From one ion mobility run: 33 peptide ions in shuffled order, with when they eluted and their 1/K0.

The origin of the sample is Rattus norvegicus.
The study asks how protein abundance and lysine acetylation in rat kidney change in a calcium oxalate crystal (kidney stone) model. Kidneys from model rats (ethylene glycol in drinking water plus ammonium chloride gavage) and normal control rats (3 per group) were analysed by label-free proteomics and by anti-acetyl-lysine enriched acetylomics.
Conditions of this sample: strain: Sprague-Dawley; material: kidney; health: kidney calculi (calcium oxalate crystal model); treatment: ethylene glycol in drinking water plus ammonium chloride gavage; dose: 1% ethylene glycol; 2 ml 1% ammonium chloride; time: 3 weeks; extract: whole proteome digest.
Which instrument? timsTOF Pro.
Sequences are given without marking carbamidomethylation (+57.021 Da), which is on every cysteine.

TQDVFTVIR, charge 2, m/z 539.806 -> 1/K0 0.883, RT 49.3 min
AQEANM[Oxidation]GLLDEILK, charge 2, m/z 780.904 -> 1/K0 1.071, RT 76.5 min
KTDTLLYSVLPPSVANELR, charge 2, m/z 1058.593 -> 1/K0 1.273, RT 78.5 min
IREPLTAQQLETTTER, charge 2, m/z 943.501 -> 1/K0 1.164, RT 34.8 min
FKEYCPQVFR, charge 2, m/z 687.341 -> 1/K0 1.022, RT 34.1 min
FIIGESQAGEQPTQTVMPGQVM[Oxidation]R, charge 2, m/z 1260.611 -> 1/K0 1.314, RT 56.2 min
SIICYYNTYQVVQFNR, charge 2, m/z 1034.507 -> 1/K0 1.217, RT 68.9 min
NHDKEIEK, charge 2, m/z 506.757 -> 1/K0 0.850, RT 4.3 min
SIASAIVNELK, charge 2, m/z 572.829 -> 1/K0 0.915, RT 66.6 min
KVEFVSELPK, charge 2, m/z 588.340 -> 1/K0 0.978, RT 36.6 min
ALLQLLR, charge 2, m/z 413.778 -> 1/K0 0.806, RT 60.2 min
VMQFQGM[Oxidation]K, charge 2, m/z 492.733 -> 1/K0 0.844, RT 15.7 min
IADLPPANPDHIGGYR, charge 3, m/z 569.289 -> 1/K0 0.835, RT 39.0 min
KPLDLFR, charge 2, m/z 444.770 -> 1/K0 0.840, RT 35.4 min
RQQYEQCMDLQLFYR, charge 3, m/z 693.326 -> 1/K0 0.865, RT 59.1 min
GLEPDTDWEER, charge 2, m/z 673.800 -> 1/K0 0.985, RT 35.9 min
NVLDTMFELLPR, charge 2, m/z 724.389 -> 1/K0 1.017, RT 83.9 min
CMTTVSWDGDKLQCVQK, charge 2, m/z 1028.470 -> 1/K0 1.242, RT 41.3 min
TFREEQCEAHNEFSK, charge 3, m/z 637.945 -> 1/K0 0.926, RT 12.4 min
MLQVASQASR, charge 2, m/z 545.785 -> 1/K0 0.880, RT 18.0 min
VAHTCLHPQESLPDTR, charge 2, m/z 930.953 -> 1/K0 1.205, RT 18.1 min
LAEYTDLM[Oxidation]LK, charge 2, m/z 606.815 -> 1/K0 0.950, RT 44.9 min
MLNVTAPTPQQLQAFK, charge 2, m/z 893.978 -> 1/K0 1.149, RT 66.2 min
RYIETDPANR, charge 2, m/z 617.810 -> 1/K0 0.952, RT 10.3 min
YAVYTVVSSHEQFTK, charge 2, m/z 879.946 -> 1/K0 1.155, RT 47.6 min
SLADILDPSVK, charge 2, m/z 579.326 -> 1/K0 0.917, RT 64.2 min
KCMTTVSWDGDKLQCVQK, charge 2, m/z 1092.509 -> 1/K0 1.241, RT 32.4 min
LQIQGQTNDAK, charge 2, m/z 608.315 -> 1/K0 0.949, RT 12.5 min
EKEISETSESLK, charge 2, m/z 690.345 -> 1/K0 1.017, RT 11.2 min
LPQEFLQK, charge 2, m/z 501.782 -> 1/K0 0.853, RT 35.2 min
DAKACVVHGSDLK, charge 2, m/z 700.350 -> 1/K0 1.034, RT 10.1 min
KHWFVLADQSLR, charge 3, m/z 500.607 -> 1/K0 0.807, RT 43.8 min
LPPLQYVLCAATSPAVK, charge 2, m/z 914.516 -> 1/K0 1.171, RT 79.8 min